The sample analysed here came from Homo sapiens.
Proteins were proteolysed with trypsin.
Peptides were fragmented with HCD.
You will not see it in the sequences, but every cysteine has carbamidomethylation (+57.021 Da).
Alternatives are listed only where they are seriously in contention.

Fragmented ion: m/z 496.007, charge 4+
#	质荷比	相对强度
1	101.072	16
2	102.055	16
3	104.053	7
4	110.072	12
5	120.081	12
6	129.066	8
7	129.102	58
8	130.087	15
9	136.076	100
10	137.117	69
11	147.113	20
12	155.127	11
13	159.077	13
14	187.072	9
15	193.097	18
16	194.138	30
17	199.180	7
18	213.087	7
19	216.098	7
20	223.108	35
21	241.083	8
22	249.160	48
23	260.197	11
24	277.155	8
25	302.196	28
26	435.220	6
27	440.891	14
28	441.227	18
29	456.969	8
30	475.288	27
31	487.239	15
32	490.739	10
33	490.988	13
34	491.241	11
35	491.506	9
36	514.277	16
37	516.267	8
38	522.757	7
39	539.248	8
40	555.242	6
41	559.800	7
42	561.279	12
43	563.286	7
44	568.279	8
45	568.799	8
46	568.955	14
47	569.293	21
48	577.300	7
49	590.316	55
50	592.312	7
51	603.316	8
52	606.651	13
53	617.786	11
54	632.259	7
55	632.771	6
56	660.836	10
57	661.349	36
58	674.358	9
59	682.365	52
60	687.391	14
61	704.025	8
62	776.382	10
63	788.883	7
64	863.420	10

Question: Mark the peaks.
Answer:
101.07	imm Q
102.06	imm E
110.07	imm H
129.10	y1-H2O
130.09	y1-NH3
136.08	imm Y
147.11	y1
249.16	a2
260.20	y2
277.16	b2
440.89	b11^3
441.23	b11^3 13C
475.29	y4
491.51	precursor-H2O^4
568.96	y15^3
569.29	y15^3 13C
590.32	y5
603.32	b10^2
606.65	y16^3
660.84	b11^2
661.35	y6
776.38	y7
788.88	y14^2

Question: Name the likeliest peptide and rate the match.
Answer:
1) YIKSHYKVGEN(deam)ADSQIK, probability 99%

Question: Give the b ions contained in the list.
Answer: b2, b10 and b11.

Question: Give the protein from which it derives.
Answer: Histone H1.0 (H1-0, P07305), residues 53 to 69.